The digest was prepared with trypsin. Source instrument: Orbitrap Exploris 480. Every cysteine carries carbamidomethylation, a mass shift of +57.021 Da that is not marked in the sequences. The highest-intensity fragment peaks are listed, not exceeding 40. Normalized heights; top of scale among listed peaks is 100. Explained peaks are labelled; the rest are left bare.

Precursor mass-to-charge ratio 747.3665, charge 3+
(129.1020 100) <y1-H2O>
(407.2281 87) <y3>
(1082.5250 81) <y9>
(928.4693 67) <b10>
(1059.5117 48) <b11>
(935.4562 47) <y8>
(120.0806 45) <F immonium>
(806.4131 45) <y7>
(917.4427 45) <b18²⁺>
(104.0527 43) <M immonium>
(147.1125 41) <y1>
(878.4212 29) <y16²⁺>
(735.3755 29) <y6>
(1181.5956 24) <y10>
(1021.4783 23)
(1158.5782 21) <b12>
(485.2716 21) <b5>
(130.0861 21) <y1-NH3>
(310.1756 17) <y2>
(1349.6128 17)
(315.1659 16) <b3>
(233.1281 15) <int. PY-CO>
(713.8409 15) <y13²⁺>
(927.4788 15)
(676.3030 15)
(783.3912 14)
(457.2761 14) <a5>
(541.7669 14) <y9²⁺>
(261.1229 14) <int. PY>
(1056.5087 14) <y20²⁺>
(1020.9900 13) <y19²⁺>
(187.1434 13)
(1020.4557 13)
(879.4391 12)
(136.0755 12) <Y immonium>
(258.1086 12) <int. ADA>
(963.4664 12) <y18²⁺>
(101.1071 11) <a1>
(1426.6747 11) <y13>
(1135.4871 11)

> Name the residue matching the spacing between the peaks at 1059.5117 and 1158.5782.
The interval measures 99.0665 and matches valine (V), residue mass 99.0684.

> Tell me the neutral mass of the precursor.
Subtract 1.00728 from the m/z and multiply the result by 3: 2239.078 Da.

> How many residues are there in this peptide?
It has 21 residues.

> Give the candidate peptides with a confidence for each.
1) KADAVTLDGGMVFEAGRDPYK, probable

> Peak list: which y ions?
y1, y2, y3, y6, y7, y8, y9, y10, y13, y16, y18, y19 and y20.

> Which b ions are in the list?
b3, b5, b10, b11, b12 and b18.

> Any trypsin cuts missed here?
2 missed, following K1 and R17.

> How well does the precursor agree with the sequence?
Calculation gives m/z 747.3720, hence an error of -7.4 ppm.